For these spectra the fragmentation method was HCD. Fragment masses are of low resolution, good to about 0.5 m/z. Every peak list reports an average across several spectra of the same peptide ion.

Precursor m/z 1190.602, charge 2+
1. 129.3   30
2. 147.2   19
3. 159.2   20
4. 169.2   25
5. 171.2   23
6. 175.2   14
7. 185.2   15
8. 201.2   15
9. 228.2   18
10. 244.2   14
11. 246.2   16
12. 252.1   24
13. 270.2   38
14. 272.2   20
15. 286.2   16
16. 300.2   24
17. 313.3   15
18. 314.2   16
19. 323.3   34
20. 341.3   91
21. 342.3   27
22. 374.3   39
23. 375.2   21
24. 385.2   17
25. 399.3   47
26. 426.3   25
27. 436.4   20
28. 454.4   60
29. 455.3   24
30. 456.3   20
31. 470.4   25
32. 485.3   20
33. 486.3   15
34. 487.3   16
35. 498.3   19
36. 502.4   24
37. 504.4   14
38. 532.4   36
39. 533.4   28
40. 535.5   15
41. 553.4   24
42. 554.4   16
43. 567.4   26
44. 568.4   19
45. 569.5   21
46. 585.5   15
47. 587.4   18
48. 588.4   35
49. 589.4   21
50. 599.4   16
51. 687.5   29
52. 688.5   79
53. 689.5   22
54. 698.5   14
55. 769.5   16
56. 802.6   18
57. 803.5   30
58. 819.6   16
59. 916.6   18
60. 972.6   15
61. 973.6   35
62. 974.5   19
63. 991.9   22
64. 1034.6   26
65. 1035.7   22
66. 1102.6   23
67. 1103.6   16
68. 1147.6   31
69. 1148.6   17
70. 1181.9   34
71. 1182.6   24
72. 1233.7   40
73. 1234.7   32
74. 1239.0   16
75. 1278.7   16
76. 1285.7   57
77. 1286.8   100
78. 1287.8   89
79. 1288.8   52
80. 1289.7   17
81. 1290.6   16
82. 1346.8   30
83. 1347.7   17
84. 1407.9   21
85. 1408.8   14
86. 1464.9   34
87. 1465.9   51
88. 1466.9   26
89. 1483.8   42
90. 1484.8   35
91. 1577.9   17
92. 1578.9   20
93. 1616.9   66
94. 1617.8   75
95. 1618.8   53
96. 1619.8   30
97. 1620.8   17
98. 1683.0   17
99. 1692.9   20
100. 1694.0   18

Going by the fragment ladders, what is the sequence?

Precursor m/z 1190.602 at 2+ works out to 2379.189 Da neutral mass.

y ions, from the C-terminus, starting at water plus a proton (19.018):
y1 147.2: +128.2 = K/Q
y2 246.2: +99.0 = V
y ion 374.3: +128.1 = maybe K/Q, or A + G; order not shown
y ion 502.4: +128.1 = K/Q
y ion 688.5: +186.1 = W
y ion 803.5: +115.0 = D
y ion 916.6: +113.1 = L/I
y ion 973.6: +57.0 = G
y ion 1102.6: +129.0 = E
y ion 1233.7: +131.1 = M
y ion 1346.8: +113.1 = L/I
y ion 1483.8: +137.0 = H
y ion 1683.0: +199.2 = maybe A + K/Q; order not shown
Whole peptide (MH+) minus the last y ion: 697.2 = residues left unassigned

Series: b; read from: N-terminus; start: a proton (1.007):
b2 171.2: +170.2 = maybe A + V, or G + L/I; order not shown
b4 399.3: +228.1 = maybe D + L/I, or E + V, or M + P, or N + N; order not shown
b5 498.3: +99.0 = V
b6 569.5: +71.2 = A
b7 698.5: +129.0 = E
b8 769.5: +71.0 = A
b10 1034.6: +265.1 = maybe H + K/Q; order not shown
b11 1147.6: +113.0 = L/I
b12 1278.7: +131.1 = M
b13 1407.9: +129.2 = E
b14 1464.9: +57.0 = G
b15 1577.9: +113.0 = L/I
b16 1692.9: +115.0 = D

Joining the ladders at b 769.5 and y 1483.8: 127.9 = K/Q

Result: {170.2}{228.1}VAEA(K/Q)HLMEGLDW(K/Q){128.1}V(K/Q), incomplete where a mass is shown. Any L could be I.

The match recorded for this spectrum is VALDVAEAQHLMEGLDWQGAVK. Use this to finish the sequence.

VA weighs 170.106, for the gap of 170.2.
LD weighs 228.111, for the gap of 228.1.
GA weighs 128.059, for the gap of 128.1.
The peptide's calculated mass is 2379.189 Da.

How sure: confident
Peak annotations: y1 (147.2), immonium W (159.2), b2 (171.2), y2-H2O (228.2), y2 (246.2), y3-NH3 (300.2), y4 (374.3), b4 (399.3), a5 (470.4), y5-NH3 (485.3), b5 (498.3), y5 (502.4), b6 (569.5), y6 (688.5), y6 iso1 (689.5), b7 (698.5), b8 (769.5), y7 (803.5), y8 (916.6), y9 (973.6), y9 iso1 (974.5), b10 (1034.6), y10 (1102.6), y10 iso1 (1103.6), b11 (1147.6), b11 iso1 (1148.6), p-H2O^2 (1181.9), y11 (1233.7), y11 iso1 (1234.7), b12 (1278.7), y12 (1346.8), y12 iso1 (1347.7), b13 (1407.9), b13 iso1 (1408.8), b14 (1464.9), y13 (1483.8), y13 iso1 (1484.8), b15 (1577.9), b15 iso1 (1578.9), y15 (1683.0), b16 (1692.9), b16 iso1 (1694.0)